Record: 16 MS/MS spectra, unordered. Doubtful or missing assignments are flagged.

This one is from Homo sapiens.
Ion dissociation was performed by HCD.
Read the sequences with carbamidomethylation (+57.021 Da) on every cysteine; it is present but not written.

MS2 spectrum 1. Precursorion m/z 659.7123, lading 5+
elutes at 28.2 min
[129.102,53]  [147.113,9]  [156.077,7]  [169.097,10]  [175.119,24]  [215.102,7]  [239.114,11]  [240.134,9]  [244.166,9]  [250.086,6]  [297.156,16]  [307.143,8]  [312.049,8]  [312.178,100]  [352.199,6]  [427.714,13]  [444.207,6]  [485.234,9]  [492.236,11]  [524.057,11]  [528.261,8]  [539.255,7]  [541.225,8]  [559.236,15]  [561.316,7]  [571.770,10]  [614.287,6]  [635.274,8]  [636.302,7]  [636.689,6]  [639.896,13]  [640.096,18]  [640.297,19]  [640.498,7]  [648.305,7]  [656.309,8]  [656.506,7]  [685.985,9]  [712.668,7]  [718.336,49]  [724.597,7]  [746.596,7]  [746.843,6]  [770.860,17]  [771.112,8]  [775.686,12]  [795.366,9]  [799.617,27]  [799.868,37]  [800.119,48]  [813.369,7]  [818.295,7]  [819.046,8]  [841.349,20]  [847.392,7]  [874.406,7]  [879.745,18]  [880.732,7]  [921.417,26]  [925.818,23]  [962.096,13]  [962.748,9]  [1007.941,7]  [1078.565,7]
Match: VN[+0.9840]GEKEPSKGDPNTEEIRQSDEVGDRDHR, probability 90%
Matched peaks:
* 175.119 = y1
* 215.102 = b2
* 312.178 = y2
* 427.714 = y7(2+)
* 444.207 = internal GEKE
* 485.234 = internal PSKGD
* 492.236 = y8(2+)
* 528.261 = y13(3+)
* 571.770 = b11(2+)
* 614.287 = y15(3+)
* 639.896 = y28(5+)
* 640.096 = y28(5+) iso1
* 640.297 = b6-18
* 656.309 = p-17(5+)
* 656.506 = p-17(5+) iso1
* 685.985 = y17(3+)
* 718.336 = y18(3+)
* 775.686 = y20(3+)
* 847.392 = b23(3+)
* 879.745 = y23(3+)

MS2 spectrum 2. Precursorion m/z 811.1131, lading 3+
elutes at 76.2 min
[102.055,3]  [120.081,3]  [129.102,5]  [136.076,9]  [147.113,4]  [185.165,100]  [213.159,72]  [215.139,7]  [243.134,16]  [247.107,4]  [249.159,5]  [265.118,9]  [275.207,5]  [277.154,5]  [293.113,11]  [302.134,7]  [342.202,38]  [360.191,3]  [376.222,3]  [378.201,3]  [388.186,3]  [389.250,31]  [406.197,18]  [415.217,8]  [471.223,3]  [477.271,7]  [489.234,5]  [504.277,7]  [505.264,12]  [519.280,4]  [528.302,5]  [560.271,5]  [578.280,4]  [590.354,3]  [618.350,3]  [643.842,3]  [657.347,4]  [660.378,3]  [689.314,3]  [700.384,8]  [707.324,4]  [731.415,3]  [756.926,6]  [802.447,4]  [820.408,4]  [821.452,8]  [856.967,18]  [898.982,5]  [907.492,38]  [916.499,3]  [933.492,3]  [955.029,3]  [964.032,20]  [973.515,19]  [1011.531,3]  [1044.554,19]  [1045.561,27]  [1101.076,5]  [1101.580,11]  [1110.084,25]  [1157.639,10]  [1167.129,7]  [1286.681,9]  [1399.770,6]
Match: VLEYLTAEILELAGNAARDNKK, probability 99%
Matched peaks:
* 102.055 = immonium E
* 129.102 = y1-18
* 136.076 = immonium Y
* 147.113 = y1
* 185.165 = a2
* 213.159 = b2
* 215.139 = internal LT
* 243.134 = internal LE
* 249.159 = internal YL-28
* 265.118 = internal EY-28
* 275.207 = y2
* 277.154 = internal YL
* 293.113 = internal EY
* 302.134 = internal TAE
* 342.202 = b3
* 360.191 = internal YLT-18
* 378.201 = internal YLT
* 388.186 = internal LEY-18
* 389.250 = y3
* 406.197 = internal LEY
* 415.217 = internal LTAE
* 477.271 = a4
* 504.277 = y4
* 505.264 = b4
* 519.280 = internal LEYL
* 590.354 = a5
* 618.350 = b5
* 643.842 = y12(2+)
* 660.378 = y5
* 700.384 = y13(2+)
* 731.415 = y6
* 756.926 = y14(2+)
* 802.447 = y7
* 821.452 = y15(2+)
* 856.967 = y16(2+)
* 898.982 = y17-17(2+)
* 907.492 = y17(2+)
* 916.499 = y8
* 955.029 = y18-18(2+)
* 964.032 = y18(2+)
* 973.515 = y9
* 1044.554 = y10
* 1045.561 = y19(2+)
* 1101.076 = y20-18(2+)
* 1101.580 = y20-17(2+)
* 1110.084 = y20(2+)
* 1157.639 = y11
* 1286.681 = y12
* 1399.770 = y13

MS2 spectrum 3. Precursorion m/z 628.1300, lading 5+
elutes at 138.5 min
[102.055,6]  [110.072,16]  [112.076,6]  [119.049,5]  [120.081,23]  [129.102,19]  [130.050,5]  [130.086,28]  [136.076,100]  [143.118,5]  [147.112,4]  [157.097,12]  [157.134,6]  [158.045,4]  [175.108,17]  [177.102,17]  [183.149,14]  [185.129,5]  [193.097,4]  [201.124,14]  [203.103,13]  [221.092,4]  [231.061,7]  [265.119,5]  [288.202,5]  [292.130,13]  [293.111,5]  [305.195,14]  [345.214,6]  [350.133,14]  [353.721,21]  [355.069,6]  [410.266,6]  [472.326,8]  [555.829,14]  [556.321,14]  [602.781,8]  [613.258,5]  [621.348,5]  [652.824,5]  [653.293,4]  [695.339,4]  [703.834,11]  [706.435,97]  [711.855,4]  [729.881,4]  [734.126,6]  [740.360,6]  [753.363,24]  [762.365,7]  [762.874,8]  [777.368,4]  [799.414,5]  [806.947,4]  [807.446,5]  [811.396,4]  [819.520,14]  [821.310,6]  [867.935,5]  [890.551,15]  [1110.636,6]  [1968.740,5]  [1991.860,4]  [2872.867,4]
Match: [+42.0106]-TGIVMDSGDGVTHIVPIYEGYALPHAILR, probability 90%
Matched peaks:
* 102.055 = immonium E
* 110.072 = immonium H
* 129.102 = internal GV-28
* 136.076 = immonium Y
* 157.097 = internal GV
* 157.134 = internal AL-28
* 185.129 = internal AL
* 193.097 = internal GY-28
* 201.124 = internal VT
* 221.092 = internal GY
* 265.119 = internal YE-28
* 288.202 = y2
* 292.130 = internal GYA
* 293.111 = internal YE
* 305.195 = y5(2+)
* 345.214 = y6-17(2+)
* 350.133 = internal YEG
* 353.721 = y6(2+)
* 410.266 = y7(2+)
* 472.326 = y4
* 555.829 = y10(2+)
* 706.435 = y6
* 762.874 = b15(2+)
* 806.947 = y14(2+)
* 807.446 = y14(2+) iso1
* 811.396 = b16(2+)
* 819.520 = y7
* 867.935 = b17(2+)
* 890.551 = y8
* 1110.636 = y10

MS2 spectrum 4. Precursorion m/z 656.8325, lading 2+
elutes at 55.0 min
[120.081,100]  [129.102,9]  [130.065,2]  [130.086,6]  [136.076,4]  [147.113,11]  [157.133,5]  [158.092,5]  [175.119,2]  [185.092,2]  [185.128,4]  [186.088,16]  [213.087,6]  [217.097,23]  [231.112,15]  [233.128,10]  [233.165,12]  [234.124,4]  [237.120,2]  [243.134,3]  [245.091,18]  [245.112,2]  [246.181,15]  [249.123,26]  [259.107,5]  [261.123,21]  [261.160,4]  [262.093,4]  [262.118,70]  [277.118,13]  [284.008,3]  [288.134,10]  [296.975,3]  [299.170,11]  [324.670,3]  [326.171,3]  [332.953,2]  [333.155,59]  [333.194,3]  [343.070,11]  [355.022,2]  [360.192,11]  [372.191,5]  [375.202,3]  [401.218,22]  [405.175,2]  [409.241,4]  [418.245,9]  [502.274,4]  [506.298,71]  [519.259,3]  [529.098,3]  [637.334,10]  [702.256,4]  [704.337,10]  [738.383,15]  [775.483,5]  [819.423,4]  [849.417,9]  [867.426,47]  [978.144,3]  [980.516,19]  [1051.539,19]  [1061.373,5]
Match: FNAIETMPYVK, probability 99%
Matched peaks:
* 120.081 = immonium F
* 129.102 = y1-18
* 130.086 = y1-17
* 136.076 = immonium Y
* 147.113 = y1
* 157.133 = internal AI-28
* 158.092 = internal NA-28
* 185.128 = internal AI
* 186.088 = internal NA
* 233.128 = internal PY-28
* 234.124 = a2
* 243.134 = internal IE
* 245.091 = b2-17
* 246.181 = y2
* 261.123 = internal PY
* 262.118 = b2
* 299.170 = internal NAI
* 333.155 = b3
* 360.192 = internal PYV
* 409.241 = y3
* 506.298 = y4
* 637.334 = y5
* 738.383 = y6
* 849.417 = y7-18
* 867.426 = y7
* 980.516 = y8
* 1051.539 = y9

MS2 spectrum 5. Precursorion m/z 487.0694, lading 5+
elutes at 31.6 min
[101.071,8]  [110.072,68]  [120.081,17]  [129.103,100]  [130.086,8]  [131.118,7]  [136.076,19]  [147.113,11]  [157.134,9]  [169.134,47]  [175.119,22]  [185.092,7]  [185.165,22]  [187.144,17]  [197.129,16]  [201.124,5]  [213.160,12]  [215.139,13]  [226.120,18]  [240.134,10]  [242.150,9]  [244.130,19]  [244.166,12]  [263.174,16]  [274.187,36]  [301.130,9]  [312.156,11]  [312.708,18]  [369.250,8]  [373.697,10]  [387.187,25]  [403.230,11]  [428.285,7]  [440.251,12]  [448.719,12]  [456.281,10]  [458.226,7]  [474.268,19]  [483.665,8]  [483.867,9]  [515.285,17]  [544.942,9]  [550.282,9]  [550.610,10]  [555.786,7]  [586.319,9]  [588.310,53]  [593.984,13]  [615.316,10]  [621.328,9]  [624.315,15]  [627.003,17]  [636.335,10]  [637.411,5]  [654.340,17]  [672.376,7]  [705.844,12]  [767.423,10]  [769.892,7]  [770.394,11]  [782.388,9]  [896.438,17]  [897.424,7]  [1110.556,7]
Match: PVDKIVLQKYHTINGHNAEVR, probability 99%
Matched peaks:
* 101.071 = immonium Q
* 110.072 = immonium H
* 136.076 = immonium Y
* 169.134 = a2
* 175.119 = y1
* 185.165 = internal IV-28
* 187.144 = internal TI-28
* 197.129 = b2
* 213.160 = internal IV
* 215.139 = internal TI
* 242.150 = internal LQ
* 244.130 = internal DK
* 274.187 = y2
* 301.130 = internal YH
* 312.156 = b3
* 403.230 = y3
* 440.251 = b4
* 448.719 = y8(2+)
* 456.281 = internal VDKI
* 474.268 = y4
* 483.665 = p-17(5+)
* 483.867 = p-17(5+) iso1
* 555.786 = y10(2+)
* 588.310 = y5
* 593.984 = y15(3+)
* 615.316 = y11-18(2+)
* 624.315 = y11(2+)
* 627.003 = y16(3+)
* 705.844 = y12(2+)
* 769.892 = y13(2+)
* 770.394 = y13(2+) iso1
* 782.388 = y7
* 896.438 = y8
* 1110.556 = y10

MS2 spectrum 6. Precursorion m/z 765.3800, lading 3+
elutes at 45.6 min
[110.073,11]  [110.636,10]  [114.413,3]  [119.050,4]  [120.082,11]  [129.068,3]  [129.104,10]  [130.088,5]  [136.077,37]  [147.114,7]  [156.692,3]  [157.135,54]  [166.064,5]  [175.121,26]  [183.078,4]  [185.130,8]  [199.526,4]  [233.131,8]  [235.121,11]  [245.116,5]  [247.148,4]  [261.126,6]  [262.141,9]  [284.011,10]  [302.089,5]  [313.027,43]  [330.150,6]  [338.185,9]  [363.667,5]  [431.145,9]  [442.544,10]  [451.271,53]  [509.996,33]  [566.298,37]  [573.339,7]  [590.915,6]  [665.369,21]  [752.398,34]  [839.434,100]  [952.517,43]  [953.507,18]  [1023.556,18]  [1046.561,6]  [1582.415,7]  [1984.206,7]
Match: [+43.0058]-GPSHHVPLSRCALSSVDIYR, probability 90%
Matched peaks:
* 110.073 = immonium H
* 136.077 = immonium Y
* 157.135 = internal AL-28
* 175.121 = y1
* 185.130 = internal AL
* 338.185 = y2
* 451.271 = y3
* 566.298 = y4
* 665.369 = y5
* 752.398 = y6
* 839.434 = y7
* 952.517 = y8
* 1023.556 = y9

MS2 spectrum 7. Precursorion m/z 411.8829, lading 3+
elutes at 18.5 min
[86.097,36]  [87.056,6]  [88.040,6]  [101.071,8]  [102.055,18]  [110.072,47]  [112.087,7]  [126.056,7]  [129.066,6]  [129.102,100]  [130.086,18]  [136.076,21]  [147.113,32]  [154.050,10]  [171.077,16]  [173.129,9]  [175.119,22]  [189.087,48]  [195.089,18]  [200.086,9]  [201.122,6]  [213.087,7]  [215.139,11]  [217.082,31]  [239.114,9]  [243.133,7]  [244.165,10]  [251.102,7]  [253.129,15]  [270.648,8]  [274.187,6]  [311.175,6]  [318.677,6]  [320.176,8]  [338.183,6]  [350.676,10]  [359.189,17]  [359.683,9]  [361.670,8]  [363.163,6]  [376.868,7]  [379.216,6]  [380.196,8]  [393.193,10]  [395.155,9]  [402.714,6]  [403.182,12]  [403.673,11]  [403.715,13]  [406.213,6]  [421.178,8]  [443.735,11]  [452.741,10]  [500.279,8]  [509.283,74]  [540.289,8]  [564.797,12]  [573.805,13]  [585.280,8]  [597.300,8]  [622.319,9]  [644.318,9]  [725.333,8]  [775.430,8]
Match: SQ[+0.9840]LEEKENKK, probability 99%
Matched peaks:
* 86.097 = immonium L/I
* 87.056 = immonium N
* 102.055 = immonium E
* 129.102 = y1-18
* 130.086 = y1-17
* 147.113 = y1
* 189.087 = a2
* 217.082 = b2
* 379.216 = y6-18(2+)
* 443.735 = y7-18(2+)
* 452.741 = y7(2+)
* 500.279 = y4-18
* 509.283 = y8(2+)
* 564.797 = y9-18(2+)
* 573.805 = y9(2+)
* 775.430 = y6

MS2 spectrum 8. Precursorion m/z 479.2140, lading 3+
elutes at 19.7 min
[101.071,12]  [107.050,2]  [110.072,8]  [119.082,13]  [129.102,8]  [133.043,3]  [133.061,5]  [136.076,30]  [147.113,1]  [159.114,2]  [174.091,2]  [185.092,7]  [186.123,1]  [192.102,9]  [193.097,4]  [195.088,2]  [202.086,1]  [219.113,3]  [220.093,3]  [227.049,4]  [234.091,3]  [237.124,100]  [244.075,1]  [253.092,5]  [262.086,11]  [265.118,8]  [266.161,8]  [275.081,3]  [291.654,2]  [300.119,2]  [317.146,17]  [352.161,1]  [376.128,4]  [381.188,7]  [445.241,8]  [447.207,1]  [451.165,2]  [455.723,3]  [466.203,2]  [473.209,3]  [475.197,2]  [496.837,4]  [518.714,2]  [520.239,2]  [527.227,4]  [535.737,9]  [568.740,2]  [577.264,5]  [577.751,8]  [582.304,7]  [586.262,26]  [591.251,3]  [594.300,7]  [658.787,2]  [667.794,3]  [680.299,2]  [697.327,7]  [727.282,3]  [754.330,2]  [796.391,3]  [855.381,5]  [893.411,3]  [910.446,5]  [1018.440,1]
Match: TYTCNVDHKPSN, probability 99%
Matched peaks:
* 110.072 = immonium H
* 133.043 = immonium C(cam)
* 133.061 = y1
* 136.076 = immonium Y
* 185.092 = internal PS
* 220.093 = y2
* 234.091 = internal TC-28
* 237.124 = a2
* 244.075 = internal TC-18
* 253.092 = internal DH
* 262.086 = internal TC
* 265.118 = b2
* 266.161 = internal HK
* 275.081 = internal CN
* 291.654 = y5(2+)
* 300.119 = y3-17
* 317.146 = y3
* 352.161 = internal VDH
* 376.128 = internal TCN
* 381.188 = internal DHK
* 445.241 = y4
* 447.207 = y8-17(2+)
* 455.723 = y8(2+)
* 466.203 = internal NVDH
* 473.209 = p-18(3+)
* 475.197 = internal TCNV
* 527.227 = y9-17(2+)
* 535.737 = y9(2+)
* 577.751 = y10-17(2+)
* 582.304 = y5
* 586.262 = y10(2+)
* 658.787 = y11-18(2+)
* 667.794 = y11(2+)
* 680.299 = y6-17
* 697.327 = y6
* 796.391 = y7
* 893.411 = y8-17
* 910.446 = y8

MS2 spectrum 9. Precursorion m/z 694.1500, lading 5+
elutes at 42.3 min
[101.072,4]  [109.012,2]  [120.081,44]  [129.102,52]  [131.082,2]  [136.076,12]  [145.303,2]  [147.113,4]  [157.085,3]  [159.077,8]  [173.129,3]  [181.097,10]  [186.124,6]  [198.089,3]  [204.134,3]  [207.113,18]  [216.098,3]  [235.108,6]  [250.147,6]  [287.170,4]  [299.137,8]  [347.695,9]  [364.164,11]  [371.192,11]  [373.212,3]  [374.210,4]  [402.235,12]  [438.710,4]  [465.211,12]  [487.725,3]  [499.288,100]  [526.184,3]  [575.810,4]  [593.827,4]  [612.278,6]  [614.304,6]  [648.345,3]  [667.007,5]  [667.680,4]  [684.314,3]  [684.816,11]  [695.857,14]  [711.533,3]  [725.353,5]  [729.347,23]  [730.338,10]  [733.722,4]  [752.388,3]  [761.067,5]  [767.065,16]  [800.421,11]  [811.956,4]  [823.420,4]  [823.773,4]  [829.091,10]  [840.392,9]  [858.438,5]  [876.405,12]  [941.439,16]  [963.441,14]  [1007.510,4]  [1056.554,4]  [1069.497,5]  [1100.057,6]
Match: MRKNLTKEAIREHQM[+15.9949]AKTGGTQTDLFTCGK, probability 45%; else M[+15.9949]RKNLTKEAIREHQMAKTGGTQTDLFTCGK, probability 45%
Matched peaks for the first candidate:
* 101.072 = immonium Q
* 120.081 = immonium F
* 129.102 = y1-18
* 147.113 = y1
* 186.124 = y2-18
* 198.089 = internal TGG-18
* 204.134 = y2
* 216.098 = internal TGG
* 287.170 = internal KTG
* 364.164 = y3
* 465.211 = y4
* 612.278 = y5
* 684.314 = y13-18(2+)
* 840.392 = y7
* 941.439 = y8
* 1069.497 = y9

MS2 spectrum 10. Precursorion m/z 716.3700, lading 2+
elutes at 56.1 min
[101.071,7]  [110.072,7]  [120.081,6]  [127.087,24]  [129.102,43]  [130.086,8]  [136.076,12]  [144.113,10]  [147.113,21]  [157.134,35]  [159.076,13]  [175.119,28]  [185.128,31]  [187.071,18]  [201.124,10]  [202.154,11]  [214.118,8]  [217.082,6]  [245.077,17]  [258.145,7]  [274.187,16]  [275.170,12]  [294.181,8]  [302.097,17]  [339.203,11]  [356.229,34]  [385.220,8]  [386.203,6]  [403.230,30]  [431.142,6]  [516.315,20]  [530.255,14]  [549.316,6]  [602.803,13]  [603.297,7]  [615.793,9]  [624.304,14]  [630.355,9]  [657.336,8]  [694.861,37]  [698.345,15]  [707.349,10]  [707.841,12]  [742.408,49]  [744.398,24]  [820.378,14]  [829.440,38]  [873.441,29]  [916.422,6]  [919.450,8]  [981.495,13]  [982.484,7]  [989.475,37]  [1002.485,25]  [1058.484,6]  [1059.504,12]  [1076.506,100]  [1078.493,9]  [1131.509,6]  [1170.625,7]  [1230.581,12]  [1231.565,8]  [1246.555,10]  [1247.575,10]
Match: [+43.0058]-ALKSCSPELQQK, probability 80%; else ALK[+43.0058]SCSPELQQK, probability 15%
Matched peaks for the first candidate:
* 101.071 = immonium Q
* 129.102 = y1-18
* 130.086 = y1-17
* 147.113 = y1
* 258.145 = y2-17
* 275.170 = y2
* 339.203 = b3-17
* 356.229 = b3
* 385.220 = y3-18
* 386.203 = y3-17
* 403.230 = y3
* 516.315 = y4
* 602.803 = y10(2+)
* 603.297 = b5
* 742.408 = y6
* 829.440 = y7
* 916.422 = b8
* 989.475 = y8
* 1058.484 = y9-18
* 1076.506 = y9

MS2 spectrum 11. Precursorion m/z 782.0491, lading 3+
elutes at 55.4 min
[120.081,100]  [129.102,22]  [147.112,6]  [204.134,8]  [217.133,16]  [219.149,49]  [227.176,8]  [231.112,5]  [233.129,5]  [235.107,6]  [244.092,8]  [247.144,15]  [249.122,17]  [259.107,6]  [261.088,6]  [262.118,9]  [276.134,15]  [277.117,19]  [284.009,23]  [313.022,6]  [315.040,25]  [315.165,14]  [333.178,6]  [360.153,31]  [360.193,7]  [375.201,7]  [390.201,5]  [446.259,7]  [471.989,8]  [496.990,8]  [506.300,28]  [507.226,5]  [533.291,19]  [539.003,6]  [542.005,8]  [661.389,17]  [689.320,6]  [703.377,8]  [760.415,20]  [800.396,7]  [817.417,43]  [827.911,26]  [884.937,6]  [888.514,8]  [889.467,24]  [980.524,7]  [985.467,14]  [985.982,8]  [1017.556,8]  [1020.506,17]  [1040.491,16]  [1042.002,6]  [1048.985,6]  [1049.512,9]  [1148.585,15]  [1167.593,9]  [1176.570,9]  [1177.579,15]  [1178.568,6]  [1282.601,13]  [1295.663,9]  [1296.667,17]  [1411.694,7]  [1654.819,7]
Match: KVFQAENPFDFMENISLEGK isolated at M+1, probability 90%
Matched peaks:
* 120.081 = immonium F
* 129.102 = y1-18
* 147.112 = y1
* 204.134 = y2
* 315.165 = y3-18
* 333.178 = y3
* 360.153 = internal PFD
* 375.201 = internal VFQ
* 446.259 = y4
* 507.226 = internal PFDF
* 533.291 = y5
* 703.377 = b6
* 760.415 = y7
* 800.396 = b7-17
* 817.417 = b7
* 889.467 = y8
* 1020.506 = y9
* 1176.570 = b10
* 1177.579 = b10 iso1
* 1282.601 = y11

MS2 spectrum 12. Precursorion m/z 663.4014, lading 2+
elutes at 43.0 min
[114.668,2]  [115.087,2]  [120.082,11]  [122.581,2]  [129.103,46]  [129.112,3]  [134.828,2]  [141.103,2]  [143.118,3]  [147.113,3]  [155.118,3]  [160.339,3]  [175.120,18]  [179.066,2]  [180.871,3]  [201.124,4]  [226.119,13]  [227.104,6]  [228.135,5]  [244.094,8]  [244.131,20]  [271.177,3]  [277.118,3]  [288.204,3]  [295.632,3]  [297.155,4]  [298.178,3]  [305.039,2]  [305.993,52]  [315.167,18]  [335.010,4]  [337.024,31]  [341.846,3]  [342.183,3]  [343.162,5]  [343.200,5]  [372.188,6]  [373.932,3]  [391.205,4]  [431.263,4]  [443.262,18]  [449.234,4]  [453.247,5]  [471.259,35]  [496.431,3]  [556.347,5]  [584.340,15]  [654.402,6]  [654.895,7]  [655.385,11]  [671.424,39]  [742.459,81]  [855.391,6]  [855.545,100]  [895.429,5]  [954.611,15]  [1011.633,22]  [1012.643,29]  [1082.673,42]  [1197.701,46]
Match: KDAGVIAGLNVLR, probability 99%
Matched peaks:
* 175.120 = y1
* 226.119 = b2-18
* 227.104 = b2-17
* 228.135 = internal LN
* 244.094 = internal DAG
* 244.131 = b2
* 271.177 = y2-17
* 288.204 = y2
* 297.155 = b3-18
* 315.167 = b3
* 343.162 = internal DAGV
* 372.188 = b4
* 443.262 = a5
* 453.247 = b5-18
* 471.259 = b5
* 556.347 = a6
* 584.340 = b6
* 654.402 = p-18(2+)
* 654.895 = p-17(2+)
* 655.385 = b7
* 671.424 = y6
* 742.459 = y7
* 855.545 = y8
* 954.611 = y9
* 1011.633 = y10
* 1082.673 = y11
* 1197.701 = y12

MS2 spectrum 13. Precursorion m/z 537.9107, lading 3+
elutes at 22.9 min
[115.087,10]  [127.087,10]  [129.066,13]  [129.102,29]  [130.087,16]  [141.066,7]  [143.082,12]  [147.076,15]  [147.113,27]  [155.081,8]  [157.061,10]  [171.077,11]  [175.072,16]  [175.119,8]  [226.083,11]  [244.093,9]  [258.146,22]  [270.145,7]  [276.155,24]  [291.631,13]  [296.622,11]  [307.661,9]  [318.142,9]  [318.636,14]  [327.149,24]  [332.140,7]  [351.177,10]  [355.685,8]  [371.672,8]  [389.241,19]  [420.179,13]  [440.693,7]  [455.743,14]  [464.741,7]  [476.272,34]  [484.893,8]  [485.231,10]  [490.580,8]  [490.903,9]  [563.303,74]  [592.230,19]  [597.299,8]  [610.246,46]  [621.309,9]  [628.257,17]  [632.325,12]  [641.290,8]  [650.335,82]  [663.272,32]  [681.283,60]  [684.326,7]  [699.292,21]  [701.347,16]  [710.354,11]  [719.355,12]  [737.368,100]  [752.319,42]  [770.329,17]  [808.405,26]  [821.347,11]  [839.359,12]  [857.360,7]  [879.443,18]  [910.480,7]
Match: [+43.0058]-EQEMATAASSSSLEK, probability 99%
Matched peaks:
* 115.087 = internal AA-28
* 129.102 = y1-18
* 130.087 = y1-17
* 143.082 = internal AA
* 147.076 = internal SS-28
* 147.113 = y1
* 157.061 = internal SS-18
* 175.072 = internal SS
* 258.146 = y2-18
* 276.155 = y2
* 389.241 = y3
* 476.272 = y4
* 563.303 = y5
* 632.325 = y6-18
* 650.335 = y6
* 719.355 = y7-18
* 737.368 = y7
* 808.405 = y8
* 879.443 = y9

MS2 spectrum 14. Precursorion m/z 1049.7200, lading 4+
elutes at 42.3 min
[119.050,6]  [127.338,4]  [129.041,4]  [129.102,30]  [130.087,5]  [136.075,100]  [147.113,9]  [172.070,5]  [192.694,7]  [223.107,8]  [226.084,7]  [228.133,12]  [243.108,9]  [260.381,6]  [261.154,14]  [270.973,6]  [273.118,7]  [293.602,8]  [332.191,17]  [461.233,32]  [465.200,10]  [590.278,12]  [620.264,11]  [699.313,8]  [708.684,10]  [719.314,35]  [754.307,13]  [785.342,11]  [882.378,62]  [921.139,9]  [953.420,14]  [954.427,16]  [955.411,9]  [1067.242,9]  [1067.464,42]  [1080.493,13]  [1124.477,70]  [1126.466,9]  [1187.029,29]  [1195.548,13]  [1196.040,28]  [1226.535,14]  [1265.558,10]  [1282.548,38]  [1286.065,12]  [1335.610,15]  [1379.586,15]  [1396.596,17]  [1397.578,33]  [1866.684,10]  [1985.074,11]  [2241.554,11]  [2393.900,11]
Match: FEDHIDDAKYCGHLYGLGSGSSYVQNGTGNAYEEEANK, probability 90%
Matched peaks:
* 129.102 = y1-18
* 130.087 = y1-17
* 136.075 = immonium Y
* 147.113 = y1
* 172.070 = internal NG
* 228.133 = internal VQ
* 243.108 = internal QN
* 261.154 = y2
* 273.118 = internal NGT
* 332.191 = y3
* 461.233 = y4
* 590.278 = y5
* 719.314 = y6
* 754.307 = y14-17(2+)
* 882.378 = y7
* 953.420 = y8
* 954.427 = y8 iso1
* 1067.464 = y9
* 1124.477 = y10
* 1282.548 = y12
* 1379.586 = y13-17
* 1396.596 = y13

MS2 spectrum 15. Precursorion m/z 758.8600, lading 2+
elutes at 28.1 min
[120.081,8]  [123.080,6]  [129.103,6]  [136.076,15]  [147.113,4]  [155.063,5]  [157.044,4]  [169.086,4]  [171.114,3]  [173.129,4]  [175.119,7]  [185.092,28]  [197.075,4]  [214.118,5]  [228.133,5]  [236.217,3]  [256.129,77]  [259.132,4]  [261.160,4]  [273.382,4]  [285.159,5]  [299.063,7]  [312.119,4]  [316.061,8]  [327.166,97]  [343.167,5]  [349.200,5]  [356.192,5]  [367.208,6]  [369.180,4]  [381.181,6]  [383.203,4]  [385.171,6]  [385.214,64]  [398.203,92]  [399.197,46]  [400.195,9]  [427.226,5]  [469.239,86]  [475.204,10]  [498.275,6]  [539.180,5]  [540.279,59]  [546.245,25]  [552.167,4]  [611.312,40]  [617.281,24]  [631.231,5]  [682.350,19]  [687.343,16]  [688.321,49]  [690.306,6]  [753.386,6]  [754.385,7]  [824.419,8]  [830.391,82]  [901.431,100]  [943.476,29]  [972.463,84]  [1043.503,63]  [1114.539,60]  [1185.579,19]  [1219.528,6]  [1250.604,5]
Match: [+42.0106]-MGTAAAAAAAAAAAAAGEG, probability 95%
Matched peaks:
* 214.118 = internal AAA
* 475.204 = y6
* 546.245 = y7
* 617.281 = y8
* 688.321 = y9
* 830.391 = y11
* 901.431 = y12
* 972.463 = y13
* 1043.503 = y14
* 1114.539 = y15
* 1185.579 = y16

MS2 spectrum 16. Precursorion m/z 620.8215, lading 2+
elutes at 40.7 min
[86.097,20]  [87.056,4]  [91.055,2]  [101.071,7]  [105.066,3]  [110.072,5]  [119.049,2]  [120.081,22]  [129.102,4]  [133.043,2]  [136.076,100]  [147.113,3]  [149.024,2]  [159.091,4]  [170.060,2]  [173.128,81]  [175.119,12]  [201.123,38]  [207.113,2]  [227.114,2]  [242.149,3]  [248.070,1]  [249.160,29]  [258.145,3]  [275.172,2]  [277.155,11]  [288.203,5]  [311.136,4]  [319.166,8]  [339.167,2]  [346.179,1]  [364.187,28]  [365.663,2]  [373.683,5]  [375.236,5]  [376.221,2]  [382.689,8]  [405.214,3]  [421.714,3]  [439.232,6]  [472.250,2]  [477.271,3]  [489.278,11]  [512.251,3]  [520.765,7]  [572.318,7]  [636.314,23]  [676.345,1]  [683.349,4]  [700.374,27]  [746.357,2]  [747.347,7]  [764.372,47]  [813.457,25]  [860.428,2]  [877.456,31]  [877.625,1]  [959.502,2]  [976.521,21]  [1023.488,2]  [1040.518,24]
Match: SLYLQM[+15.9949]NSLR, probability 99%
Matched peaks:
* 86.097 = immonium L/I
* 87.056 = immonium N
* 101.071 = immonium Q
* 136.076 = immonium Y
* 173.128 = a2
* 175.119 = y1
* 201.123 = b2
* 242.149 = internal LQ
* 249.160 = internal LY-28
* 277.155 = internal LY
* 288.203 = y2
* 346.179 = b3-18
* 364.187 = b3
* 373.683 = y6-18(2+)
* 375.236 = y3
* 382.689 = y6(2+)
* 405.214 = internal YLQ
* 439.232 = y7(2+)
* 472.250 = y4-17
* 477.271 = b4
* 489.278 = y4
* 512.251 = y8-17(2+)
* 520.765 = y8(2+)
* 572.318 = y5-64
* 636.314 = y5
* 700.374 = y6-64
* 746.357 = y6-18
* 747.347 = y6-17
* 764.372 = y6
* 813.457 = y7-64
* 860.428 = y7-17
* 877.456 = y7
* 976.521 = y8-64
* 1023.488 = y8-17
* 1040.518 = y8